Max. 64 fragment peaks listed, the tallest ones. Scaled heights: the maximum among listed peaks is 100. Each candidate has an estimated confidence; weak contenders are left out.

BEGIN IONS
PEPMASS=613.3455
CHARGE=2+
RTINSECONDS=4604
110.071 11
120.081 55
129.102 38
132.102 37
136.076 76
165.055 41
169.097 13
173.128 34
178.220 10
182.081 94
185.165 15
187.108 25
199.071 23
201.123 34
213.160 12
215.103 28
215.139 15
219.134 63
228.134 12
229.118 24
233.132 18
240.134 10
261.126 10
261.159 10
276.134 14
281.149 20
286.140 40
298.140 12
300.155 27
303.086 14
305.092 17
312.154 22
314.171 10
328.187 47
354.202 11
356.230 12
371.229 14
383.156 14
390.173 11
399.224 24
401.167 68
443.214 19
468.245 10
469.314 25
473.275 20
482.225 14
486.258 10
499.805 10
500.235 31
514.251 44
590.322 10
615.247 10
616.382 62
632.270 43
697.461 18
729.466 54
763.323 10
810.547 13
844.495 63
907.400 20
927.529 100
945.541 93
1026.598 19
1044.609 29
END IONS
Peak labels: 182.08 -> y_1 +Y; 281.15 -> y_2 +V; 356.23 -> b_3 +KQV; 469.31 -> b_4 +L; 616.38 -> b_5 +F; 729.47 -> b_6 +L; 844.50 -> b_7 +D; 945.54 -> b_8 +T; 473.28 -> b_8^2; 1044.61 -> b_9 +V; 240.13 -> b_2-17; 927.53 -> b_8-18; 1026.60 -> b_9-18; 173.13 -> internal TV-28; 185.17 -> internal VL-28; 201.12 -> internal TV; 213.16 -> internal VL; 228.13 -> internal QV; 229.12 -> internal LD; 261.16 -> internal LF; 120.08 -> F immonium; 136.08 -> Y immonium
Hits: {"KQVLFLDTVY": "99%"}
Mods: none; Formula: C59H92N12O16; Monoisotopic mass: 1224.6754 Da; Error: +0.8 ppm; Explained intensity: 48%; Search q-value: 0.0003; Protein: Apolipoprotein B-100 (APOB, P04114); Location: 174-183; Species: Homo sapiens; Order not shown by the fragments: K1-V3

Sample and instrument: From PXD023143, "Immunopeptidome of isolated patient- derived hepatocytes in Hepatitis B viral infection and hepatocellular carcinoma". Origin (species): Homo sapiens. Conditions of this sample: extract: HLA-I bound peptides (immunoprecipitation). Proteolytic digestion was not part of the sample preparation. Run on Orbitrap Fusion Lumos, fragmented with HCD.